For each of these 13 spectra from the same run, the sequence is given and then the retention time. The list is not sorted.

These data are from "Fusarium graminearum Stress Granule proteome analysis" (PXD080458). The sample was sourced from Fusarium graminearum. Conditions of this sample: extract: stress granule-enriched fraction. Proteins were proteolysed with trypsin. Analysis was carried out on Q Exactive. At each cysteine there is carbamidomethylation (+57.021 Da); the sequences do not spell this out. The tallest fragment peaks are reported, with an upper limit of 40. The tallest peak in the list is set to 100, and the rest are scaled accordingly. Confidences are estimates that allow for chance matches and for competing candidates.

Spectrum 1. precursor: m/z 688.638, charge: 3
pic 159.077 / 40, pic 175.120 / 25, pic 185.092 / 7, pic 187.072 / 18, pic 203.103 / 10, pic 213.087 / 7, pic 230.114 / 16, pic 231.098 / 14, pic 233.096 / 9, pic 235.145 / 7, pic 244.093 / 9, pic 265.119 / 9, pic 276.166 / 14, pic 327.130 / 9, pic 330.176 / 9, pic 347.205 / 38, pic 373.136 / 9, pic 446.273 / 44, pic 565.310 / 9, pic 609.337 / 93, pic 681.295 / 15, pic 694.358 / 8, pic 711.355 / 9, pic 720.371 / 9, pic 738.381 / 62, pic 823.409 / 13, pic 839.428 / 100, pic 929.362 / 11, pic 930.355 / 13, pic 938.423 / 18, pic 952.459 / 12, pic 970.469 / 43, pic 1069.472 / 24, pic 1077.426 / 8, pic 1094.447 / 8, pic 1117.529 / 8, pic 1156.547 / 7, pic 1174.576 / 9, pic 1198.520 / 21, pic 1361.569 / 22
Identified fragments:
y1 +R: 175.120
y2 +T: 276.166
y3 +A: 347.205
y4 +V: 446.273
y5 +Y: 609.337
y6 +E: 738.381
y7 +T: 839.428
y8 +M: 970.469
y9 +F: 1117.529
b2 +SA: 159.077
b3 +A: 230.114
b11: 1094.447
y3-NH3: 330.176
y6-H2O: 720.371
y8-H2O: 952.459
y10-H2O: 1156.547
b10-H2O: 929.362
b10-NH3: 930.355
b11-NH3: 1077.426
TE-CO internal: 203.103
TE-H2O internal: 213.087
TE internal: 231.098
MT internal: 233.096
QED internal: 373.136
Candidates:
  SAASQEDNSGFMTEYVATR: 99%
RT: 40.6 min

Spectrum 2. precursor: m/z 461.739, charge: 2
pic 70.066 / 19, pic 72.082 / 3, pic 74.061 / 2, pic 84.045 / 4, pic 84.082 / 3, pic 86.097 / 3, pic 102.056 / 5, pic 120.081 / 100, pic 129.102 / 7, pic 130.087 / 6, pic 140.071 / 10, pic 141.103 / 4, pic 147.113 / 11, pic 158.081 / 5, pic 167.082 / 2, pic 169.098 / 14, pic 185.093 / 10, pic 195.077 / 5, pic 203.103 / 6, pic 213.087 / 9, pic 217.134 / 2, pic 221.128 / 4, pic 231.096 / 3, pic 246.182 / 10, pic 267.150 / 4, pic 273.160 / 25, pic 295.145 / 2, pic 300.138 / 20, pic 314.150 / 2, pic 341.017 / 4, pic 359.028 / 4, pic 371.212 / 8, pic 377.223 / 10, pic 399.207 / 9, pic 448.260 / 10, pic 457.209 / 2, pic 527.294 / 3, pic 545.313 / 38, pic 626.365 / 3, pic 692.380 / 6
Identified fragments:
y1 +K: 147.113
y2 +V: 246.182
y3 +M: 377.223
y4 +A: 448.260
y5 +P: 545.313
y5^2: 273.160
y6 +F: 692.380
b2 +ET: 231.096
y1-H2O: 129.102
y1-NH3: 130.087
b2-H2O: 213.087
b4-H2O: 457.209
a1: 102.056
a2: 203.103
PA-CO internal: 141.103
PA internal: 169.098
PAM internal: 300.138
PAMV internal: 399.207
imm(P): 70.066
imm(V): 72.082
imm(T): 74.061
imm(E-H2O): 84.045
imm(K-NH3): 84.082
imm(F): 120.081
Candidates:
  ETFPAMVK: 99%
RT: 35.1 min

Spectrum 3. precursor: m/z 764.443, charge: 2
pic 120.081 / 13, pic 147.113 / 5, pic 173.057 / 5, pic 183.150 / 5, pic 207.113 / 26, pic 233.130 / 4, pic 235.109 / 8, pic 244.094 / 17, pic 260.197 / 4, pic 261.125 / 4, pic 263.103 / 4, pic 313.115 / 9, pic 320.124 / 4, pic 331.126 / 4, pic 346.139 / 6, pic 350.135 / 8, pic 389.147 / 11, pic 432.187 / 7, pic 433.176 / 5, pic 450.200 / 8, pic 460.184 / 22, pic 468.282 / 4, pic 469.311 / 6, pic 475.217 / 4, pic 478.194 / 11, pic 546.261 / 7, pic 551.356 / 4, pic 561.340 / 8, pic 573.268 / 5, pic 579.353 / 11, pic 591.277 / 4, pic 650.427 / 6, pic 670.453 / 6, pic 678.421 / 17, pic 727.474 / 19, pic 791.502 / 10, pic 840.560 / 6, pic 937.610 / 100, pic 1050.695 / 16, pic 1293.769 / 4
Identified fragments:
y1 +K: 147.113
y2 +L: 260.197
y6: 670.453
y7 +G: 727.474
y8 +L: 840.560
y9 +P: 937.610
y9^2: 469.311
y10 +L: 1050.695
y13 +DGA: 1293.769
b2 +SF: 235.109
b3 +D: 350.135
b5 +GA: 478.194
b6 +L: 591.277
b4-H2O: 389.147
b5-H2O: 460.184
b6-H2O: 573.268
a2: 207.113
a5: 450.200
DG internal: 173.057
DGA internal: 244.094
FD internal: 263.103
FDG internal: 320.124
PLGPTL internal: 579.353
imm(F): 120.081
Candidates:
  SFDGALPLGPTLVLK: 99%
RT: 60.8 min

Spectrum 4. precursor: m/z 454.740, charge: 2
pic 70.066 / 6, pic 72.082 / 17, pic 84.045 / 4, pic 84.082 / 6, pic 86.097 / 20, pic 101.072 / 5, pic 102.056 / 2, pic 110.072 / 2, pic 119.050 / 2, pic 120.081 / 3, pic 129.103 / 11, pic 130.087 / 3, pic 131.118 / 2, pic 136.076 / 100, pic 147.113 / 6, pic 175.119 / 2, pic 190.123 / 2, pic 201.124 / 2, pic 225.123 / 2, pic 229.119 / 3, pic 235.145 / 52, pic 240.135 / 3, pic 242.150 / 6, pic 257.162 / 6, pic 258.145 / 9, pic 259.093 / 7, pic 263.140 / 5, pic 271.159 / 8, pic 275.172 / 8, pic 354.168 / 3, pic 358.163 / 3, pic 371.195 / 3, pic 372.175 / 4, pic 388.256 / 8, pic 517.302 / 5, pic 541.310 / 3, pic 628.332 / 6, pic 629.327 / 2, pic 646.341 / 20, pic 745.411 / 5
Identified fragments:
y1 +K: 147.113
y2 +Q: 275.172
y3 +L: 388.256
y4 +E: 517.302
y5 +E: 646.341
y6 +V: 745.411
b2 +YV: 263.140
y1-H2O: 129.103
y1-NH3: 130.087
y2-H2O: 257.162
y2-NH3: 258.145
y5-H2O: 628.332
a2: 235.145
VE-CO internal: 201.124
VE internal: 229.119
LQ internal: 242.150
EE internal: 259.093
EEL-H2O internal: 354.168
VEE internal: 358.163
ELQ internal: 371.195
EEL internal: 372.175
imm(V): 72.082
imm(E-H2O): 84.045
imm(K-NH3): 84.082
imm(L/I): 86.097
imm(Q): 101.072
imm(E): 102.056
imm(Y): 136.076
Candidates:
  YVEELQK: 99%
RT: 20.3 min

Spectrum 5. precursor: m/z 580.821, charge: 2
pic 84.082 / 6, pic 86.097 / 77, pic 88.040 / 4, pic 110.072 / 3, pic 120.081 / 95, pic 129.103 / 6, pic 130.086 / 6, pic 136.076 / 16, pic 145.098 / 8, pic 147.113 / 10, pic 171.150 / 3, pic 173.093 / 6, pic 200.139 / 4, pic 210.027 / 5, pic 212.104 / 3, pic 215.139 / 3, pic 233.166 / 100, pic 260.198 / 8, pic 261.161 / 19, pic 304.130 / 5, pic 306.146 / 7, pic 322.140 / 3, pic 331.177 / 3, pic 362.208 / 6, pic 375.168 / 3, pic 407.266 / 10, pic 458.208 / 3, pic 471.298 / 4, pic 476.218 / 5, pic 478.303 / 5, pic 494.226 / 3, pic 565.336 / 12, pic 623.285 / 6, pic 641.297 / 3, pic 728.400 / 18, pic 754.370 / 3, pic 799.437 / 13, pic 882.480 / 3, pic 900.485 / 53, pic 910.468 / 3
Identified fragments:
y1 +K: 147.113
y2 +L: 260.198
y3 +F: 407.266
y4 +A: 478.303
y5 +S: 565.336
y6 +Y: 728.400
y7 +A: 799.437
y8 +T: 900.485
b2 +FI: 261.161
b3 +T: 362.208
y1-H2O: 129.103
y1-NH3: 130.086
y8-H2O: 882.480
a2: 233.166
TA-CO internal: 145.098
TA internal: 173.093
IT internal: 215.139
AYS-H2O internal: 304.130
SAF internal: 306.146
AYS internal: 322.140
imm(K-NH3): 84.082
imm(L/I): 86.097
imm(F): 120.081
imm(Y): 136.076
Candidates:
  FITAYSAFLK: 99%
RT: 52.4 min

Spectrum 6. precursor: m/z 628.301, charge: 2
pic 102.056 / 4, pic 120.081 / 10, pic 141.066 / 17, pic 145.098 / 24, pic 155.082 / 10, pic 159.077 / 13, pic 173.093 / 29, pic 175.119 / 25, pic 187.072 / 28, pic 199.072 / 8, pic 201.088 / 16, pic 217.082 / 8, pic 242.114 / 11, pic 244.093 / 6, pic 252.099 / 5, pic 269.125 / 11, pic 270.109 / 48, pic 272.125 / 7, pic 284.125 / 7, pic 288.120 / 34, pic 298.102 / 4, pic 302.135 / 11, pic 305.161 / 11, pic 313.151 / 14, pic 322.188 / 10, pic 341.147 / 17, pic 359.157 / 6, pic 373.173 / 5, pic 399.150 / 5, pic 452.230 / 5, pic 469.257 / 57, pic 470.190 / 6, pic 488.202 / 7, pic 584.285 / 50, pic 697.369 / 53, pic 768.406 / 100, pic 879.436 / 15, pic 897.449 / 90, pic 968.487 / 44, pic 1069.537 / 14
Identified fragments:
y1 +R: 175.119
y2 +F: 322.188
y3 +F: 469.257
y4 +D: 584.285
y5 +I: 697.369
y6 +A: 768.406
y7 +E: 897.449
y8 +A: 968.487
y9 +T: 1069.537
b2 +AD: 187.072
b3 +T: 288.120
b4 +A: 359.157
b5 +E: 488.202
y2-NH3: 305.161
y3-NH3: 452.230
y7-H2O: 879.436
b3-H2O: 270.109
b4-H2O: 341.147
b5-H2O: 470.190
a2: 159.077
TA-CO internal: 145.098
TA-H2O internal: 155.082
TA internal: 173.093
DT-H2O internal: 199.072
AE internal: 201.088
DT internal: 217.082
AEA internal: 272.125
TAE-H2O internal: 284.125
TAE internal: 302.135
TAEA internal: 373.173
imm(E): 102.056
imm(F): 120.081
Candidates:
  ADTAEAIDFFR: 99%
RT: 50.4 min

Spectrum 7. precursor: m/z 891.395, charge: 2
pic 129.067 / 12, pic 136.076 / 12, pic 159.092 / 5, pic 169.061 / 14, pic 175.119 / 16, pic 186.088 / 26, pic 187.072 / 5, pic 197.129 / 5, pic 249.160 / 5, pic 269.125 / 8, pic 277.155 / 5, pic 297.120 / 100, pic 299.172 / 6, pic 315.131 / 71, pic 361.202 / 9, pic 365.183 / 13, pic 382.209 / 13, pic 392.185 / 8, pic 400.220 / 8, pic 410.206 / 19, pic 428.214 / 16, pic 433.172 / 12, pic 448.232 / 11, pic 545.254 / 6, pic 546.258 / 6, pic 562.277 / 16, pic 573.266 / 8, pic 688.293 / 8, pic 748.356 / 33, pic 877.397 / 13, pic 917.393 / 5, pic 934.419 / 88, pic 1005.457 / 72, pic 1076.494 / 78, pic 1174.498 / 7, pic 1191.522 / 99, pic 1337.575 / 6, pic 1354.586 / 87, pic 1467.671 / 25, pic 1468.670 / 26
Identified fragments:
y1 +R: 175.119
y2 +W: 361.202
y3 +S: 448.232
y4 +N: 562.277
y5 +W: 748.356
y6 +E: 877.397
y7 +G: 934.419
y8 +A: 1005.457
y9 +A: 1076.494
y10 +D: 1191.522
y11 +Y: 1354.586
y12 +L: 1467.671
b2 +EG: 187.072
b3 +Q: 315.131
b4 +L: 428.214
y4-NH3: 545.254
y7-NH3: 917.393
y10-NH3: 1174.498
b2-H2O: 169.061
b3-H2O: 297.120
b4-H2O: 410.206
b5-H2O: 573.266
b6-H2O: 688.293
a4: 400.220
AG internal: 129.067
GQ internal: 186.088
LY-CO internal: 249.160
LY internal: 277.155
GQL internal: 299.172
LYD internal: 392.185
imm(Y): 136.076
imm(W): 159.092
y12 M+1: 1468.670
Candidates:
  EGQLYDAAGEWNSWR: 99%
RT: 48.4 min

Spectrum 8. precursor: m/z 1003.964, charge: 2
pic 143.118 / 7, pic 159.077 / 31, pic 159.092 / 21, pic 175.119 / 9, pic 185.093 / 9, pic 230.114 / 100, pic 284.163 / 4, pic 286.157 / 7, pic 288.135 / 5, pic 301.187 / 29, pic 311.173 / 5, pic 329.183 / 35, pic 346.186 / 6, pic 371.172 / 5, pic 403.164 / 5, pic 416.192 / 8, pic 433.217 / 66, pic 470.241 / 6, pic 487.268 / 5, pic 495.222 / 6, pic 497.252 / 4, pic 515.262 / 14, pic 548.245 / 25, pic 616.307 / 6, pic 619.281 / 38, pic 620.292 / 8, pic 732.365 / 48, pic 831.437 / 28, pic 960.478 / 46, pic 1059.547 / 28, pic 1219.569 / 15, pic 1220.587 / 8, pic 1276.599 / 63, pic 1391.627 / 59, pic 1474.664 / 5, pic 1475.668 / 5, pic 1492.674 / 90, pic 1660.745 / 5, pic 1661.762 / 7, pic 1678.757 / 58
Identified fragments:
y1 +R: 175.119
y3 +GN: 346.186
y4 +S: 433.217
y5 +D: 548.245
y6 +A: 619.281
y7 +L: 732.365
y8 +V: 831.437
y9 +E: 960.478
y10 +V: 1059.547
y11 +C: 1219.569
y12 +G: 1276.599
y13 +D: 1391.627
y14 +T: 1492.674
y15 +W: 1678.757
b2 +SA: 159.077
b3 +A: 230.114
b4 +V: 329.183
b5 +W: 515.262
b6 +T: 616.307
b16: 1661.762
y4-NH3: 416.192
y14-H2O: 1474.664
y15-H2O: 1660.745
b4-H2O: 311.173
b5-H2O: 497.252
a4: 301.187
a5: 487.268
VW internal: 286.157
WT internal: 288.135
WTD internal: 403.164
imm(W): 159.092
y14-H2O M+1: 1475.668
Candidates:
  SAAVWTDGCVEVLADSGNR: 99%
RT: 46.9 min

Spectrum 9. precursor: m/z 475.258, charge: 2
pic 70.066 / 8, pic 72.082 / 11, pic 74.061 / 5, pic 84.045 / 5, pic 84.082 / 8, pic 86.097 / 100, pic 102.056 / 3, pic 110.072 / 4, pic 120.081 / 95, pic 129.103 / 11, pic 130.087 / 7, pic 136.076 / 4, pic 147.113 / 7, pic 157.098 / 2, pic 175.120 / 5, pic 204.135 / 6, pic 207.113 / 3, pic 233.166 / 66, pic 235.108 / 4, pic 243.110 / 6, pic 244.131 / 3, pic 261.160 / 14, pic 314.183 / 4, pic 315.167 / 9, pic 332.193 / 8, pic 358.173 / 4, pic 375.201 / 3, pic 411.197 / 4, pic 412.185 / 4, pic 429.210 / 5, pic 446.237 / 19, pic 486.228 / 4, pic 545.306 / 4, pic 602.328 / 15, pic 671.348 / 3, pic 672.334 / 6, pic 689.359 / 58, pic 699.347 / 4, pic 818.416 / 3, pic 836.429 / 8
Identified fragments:
y1 +K: 147.113
y2 +G: 204.135
y3 +Q: 332.193
y4 +N: 446.237
y5 +V: 545.306
y6 +G: 602.328
y7 +S: 689.359
y8 +F: 836.429
b2 +LF: 261.160
y1-H2O: 129.103
y1-NH3: 130.087
y3-H2O: 314.183
y3-NH3: 315.167
y4-NH3: 429.210
y7-H2O: 671.348
y7-NH3: 672.334
y8-H2O: 818.416
a2: 233.166
GV internal: 157.098
FS-CO internal: 207.113
FS internal: 235.108
NQ internal: 243.110
SGV internal: 244.131
SGVN internal: 358.173
imm(V): 72.082
imm(Q-NH3): 84.045
imm(K-NH3): 84.082
imm(L/I): 86.097
imm(F): 120.081
Candidates:
  LFSGVNQGK: 99%
RT: 24.1 min

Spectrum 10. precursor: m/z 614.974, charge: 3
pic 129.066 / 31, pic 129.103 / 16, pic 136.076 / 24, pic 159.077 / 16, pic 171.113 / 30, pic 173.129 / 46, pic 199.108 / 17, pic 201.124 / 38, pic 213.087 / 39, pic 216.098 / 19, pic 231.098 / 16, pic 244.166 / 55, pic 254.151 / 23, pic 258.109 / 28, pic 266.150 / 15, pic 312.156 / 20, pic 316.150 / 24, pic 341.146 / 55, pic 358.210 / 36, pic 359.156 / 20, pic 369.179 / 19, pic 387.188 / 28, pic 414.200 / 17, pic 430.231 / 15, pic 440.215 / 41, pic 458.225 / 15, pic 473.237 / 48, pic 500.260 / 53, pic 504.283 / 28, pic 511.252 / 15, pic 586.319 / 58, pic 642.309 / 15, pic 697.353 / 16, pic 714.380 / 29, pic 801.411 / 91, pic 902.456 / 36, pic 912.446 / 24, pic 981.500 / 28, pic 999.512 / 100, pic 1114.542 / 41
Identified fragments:
y2 +PK: 244.166
y3 +N: 358.210
y4 +D: 473.237
y5 +L: 586.319
y6 +Q: 714.380
y7 +S: 801.411
y8 +T: 902.456
y9 +P: 999.512
y9^2: 500.260
y10 +D: 1114.542
b2 +GA: 129.066
b3 +E: 258.109
b4 +T: 359.156
b5 +V: 458.225
y1-H2O: 129.103
y6-NH3: 697.353
y9-H2O: 981.500
b4-H2O: 341.146
b5-H2O: 440.215
b6-H2O: 511.252
a5: 430.231
AS internal: 159.077
VA internal: 171.113
TV-CO internal: 173.129
PT internal: 199.108
TV internal: 201.124
DP internal: 213.087
SQ internal: 216.098
ET internal: 231.098
SLD internal: 316.150
ASLD internal: 387.188
PTSQ internal: 414.200
PTSQLD internal: 642.309
Candidates:
  GAETVASLDPTSQLDNPK: 99%
RT: 38.8 min

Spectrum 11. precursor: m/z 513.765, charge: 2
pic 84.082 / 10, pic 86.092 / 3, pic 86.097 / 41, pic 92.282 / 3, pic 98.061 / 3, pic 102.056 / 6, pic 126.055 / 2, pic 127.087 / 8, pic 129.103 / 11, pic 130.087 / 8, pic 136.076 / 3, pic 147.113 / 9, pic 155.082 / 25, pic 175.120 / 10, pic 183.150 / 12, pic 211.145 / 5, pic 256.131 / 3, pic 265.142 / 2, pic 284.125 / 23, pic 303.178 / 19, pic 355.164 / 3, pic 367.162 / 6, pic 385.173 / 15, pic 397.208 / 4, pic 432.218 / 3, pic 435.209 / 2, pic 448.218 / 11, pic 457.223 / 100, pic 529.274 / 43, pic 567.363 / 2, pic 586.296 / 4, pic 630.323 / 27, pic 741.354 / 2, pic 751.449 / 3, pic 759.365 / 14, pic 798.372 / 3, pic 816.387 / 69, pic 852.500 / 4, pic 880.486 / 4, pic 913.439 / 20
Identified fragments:
y1 +R: 175.120
y2 +Q: 303.178
y3 +E: 432.218
y4 +P: 529.274
y4^2: 265.142
y5 +T: 630.323
y6 +E: 759.365
y7 +G: 816.387
y8 +P: 913.439
y8^2: 457.223
b2 +IP: 211.145
b4 +GE: 397.208
y6-H2O: 741.354
y7-H2O: 798.372
y8-H2O^2: 448.218
a2: 183.150
PG-CO internal: 127.087
PG internal: 155.082
PGE internal: 284.125
PEQ internal: 355.164
PGET internal: 385.173
imm(L/I): 86.097
imm(E): 102.056
Candidates:
  IPGETPEQR: 99%
RT: 16.1 min

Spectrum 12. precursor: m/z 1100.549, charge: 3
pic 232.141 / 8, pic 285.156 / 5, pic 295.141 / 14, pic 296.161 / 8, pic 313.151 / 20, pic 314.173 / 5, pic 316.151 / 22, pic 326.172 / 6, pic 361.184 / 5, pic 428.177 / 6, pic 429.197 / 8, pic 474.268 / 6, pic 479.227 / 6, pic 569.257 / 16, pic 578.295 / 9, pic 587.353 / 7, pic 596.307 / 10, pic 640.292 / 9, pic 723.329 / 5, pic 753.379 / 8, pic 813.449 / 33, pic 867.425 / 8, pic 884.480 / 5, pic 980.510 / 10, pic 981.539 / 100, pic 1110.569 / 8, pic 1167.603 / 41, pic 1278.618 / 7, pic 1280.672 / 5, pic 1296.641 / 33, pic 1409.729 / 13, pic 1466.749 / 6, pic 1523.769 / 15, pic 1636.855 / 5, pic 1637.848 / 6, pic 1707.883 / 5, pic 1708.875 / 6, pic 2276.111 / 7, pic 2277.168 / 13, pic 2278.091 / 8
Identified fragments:
y2 +GR: 232.141
y3 +E: 361.184
y4 +L: 474.268
y5 +L: 587.353
y7 +PE: 813.449
y8 +A: 884.480
y9 +P: 981.539
y10 +E: 1110.569
y11 +G: 1167.603
y12 +E: 1296.641
y13 +L: 1409.729
y14 +N: 1523.769
y15 +L: 1636.855
y16 +A: 1707.883
b3 +[Acetyl]-ASI: 314.173
b4 +D: 429.197
y12-H2O: 1278.618
y14-H2O^2: 753.379
b3-H2O: 296.161
b7-H2O: 723.329
PTN-H2O internal: 295.141
PTN internal: 313.151
SID internal: 316.151
IDP internal: 326.172
DPTN internal: 428.177
PIDQD internal: 569.257
PTNPSV internal: 596.307
PIDQDA internal: 640.292
y15 M+1: 1637.848
y16 M+1: 1708.875
Candidates:
  [Acetyl]-ASIDPTNPSVPIDQDALNLEGEPAPELLEGR: 99%
RT: 63.5 min

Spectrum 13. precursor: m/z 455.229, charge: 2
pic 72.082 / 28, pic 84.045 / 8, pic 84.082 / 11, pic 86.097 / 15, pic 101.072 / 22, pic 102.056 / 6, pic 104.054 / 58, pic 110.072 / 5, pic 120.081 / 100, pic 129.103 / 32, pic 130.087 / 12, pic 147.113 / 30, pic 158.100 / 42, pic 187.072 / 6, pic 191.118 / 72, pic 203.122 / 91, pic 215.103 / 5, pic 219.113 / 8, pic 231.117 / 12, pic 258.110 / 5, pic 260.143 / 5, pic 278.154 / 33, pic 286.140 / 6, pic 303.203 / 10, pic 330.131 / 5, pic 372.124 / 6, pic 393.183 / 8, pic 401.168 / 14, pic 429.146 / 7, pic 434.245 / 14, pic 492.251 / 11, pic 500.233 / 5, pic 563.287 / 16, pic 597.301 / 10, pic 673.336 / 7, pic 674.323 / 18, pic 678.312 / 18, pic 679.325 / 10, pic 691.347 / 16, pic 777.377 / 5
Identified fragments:
y1 +K: 147.113
y3 +GV: 303.203
y4 +M: 434.245
y5 +E: 563.287
y6 +Q: 691.347
b2 +AF: 219.113
y1-H2O: 129.103
y1-NH3: 130.087
y6-H2O: 673.336
y6-NH3: 674.323
a2: 191.118
QE internal: 258.110
imm(V): 72.082
imm(E-H2O): 84.045
imm(K-NH3): 84.082
imm(Q): 101.072
imm(E): 102.056
imm(M): 104.054
imm(F): 120.081
Candidates:
  AFQEMGVK: 99%
RT: 26.5 min